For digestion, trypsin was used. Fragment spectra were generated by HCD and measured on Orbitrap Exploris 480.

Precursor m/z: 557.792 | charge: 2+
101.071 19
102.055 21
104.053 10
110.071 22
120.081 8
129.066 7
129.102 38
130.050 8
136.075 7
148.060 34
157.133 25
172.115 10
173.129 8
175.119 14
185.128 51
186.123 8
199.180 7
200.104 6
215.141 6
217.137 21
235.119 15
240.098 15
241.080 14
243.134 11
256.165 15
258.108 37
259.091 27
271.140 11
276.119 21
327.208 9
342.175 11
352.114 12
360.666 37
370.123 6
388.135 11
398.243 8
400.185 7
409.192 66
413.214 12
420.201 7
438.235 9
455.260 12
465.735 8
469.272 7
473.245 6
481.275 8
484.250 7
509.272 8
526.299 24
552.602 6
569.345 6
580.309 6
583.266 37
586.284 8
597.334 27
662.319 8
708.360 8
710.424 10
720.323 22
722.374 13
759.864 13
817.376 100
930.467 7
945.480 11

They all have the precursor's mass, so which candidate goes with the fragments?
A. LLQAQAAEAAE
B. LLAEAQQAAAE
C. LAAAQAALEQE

C, namely LAAAQAALEQE.

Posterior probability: 99%
Assigned peaks:
101.071,immonium Q
102.055,immonium E
130.050,y1-H2O
148.060,y1
157.133,a2
185.128,b2
256.165,b3
258.108,y2-H2O
259.091,y2-NH3
271.140,int. AAQ
276.119,y2
327.208,b4
342.175,int. AAAQ
388.135,y3-NH3
438.235,b5-NH3
455.260,b5
509.272,b6-NH3
526.299,b6
569.345,a7
580.309,b7-NH3
597.334,b7
710.424,b8
930.467,y9